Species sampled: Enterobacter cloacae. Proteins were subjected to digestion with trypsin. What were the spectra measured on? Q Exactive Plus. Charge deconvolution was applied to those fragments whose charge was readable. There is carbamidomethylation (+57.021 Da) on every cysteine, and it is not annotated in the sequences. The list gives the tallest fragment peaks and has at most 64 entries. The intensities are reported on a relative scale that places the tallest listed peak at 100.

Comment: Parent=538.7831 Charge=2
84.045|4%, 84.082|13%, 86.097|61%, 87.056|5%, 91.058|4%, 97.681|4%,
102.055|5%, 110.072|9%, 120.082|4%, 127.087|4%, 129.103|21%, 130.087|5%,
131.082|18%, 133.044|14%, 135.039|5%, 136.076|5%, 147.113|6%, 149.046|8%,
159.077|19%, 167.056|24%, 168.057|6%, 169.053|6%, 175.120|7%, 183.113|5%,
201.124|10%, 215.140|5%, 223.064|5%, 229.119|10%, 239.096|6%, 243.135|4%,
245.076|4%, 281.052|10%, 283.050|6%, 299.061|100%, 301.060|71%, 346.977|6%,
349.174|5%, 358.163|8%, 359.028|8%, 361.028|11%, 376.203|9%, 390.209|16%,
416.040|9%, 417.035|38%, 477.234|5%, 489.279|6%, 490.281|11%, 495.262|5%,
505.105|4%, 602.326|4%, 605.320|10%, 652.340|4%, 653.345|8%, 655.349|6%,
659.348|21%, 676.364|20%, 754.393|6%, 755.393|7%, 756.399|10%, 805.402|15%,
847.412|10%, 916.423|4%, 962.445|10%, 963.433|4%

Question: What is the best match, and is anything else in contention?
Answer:
  SALEAASATQK | almost certain, 99%

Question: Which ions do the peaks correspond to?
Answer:
86.097: Imm-L/I
659.348: y7-NH3
129.103: y1-H2O
676.364: y7
159.077: b2
131.082: a2
805.402: y8
84.082: Imm-K-NH3
605.320: y6
147.113: y1
130.087: y1-NH3
495.262: y10 2+
102.055: Imm-E
84.045: Imm-E-H2O

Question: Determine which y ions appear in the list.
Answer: y1, y6, y7, y8 and y10.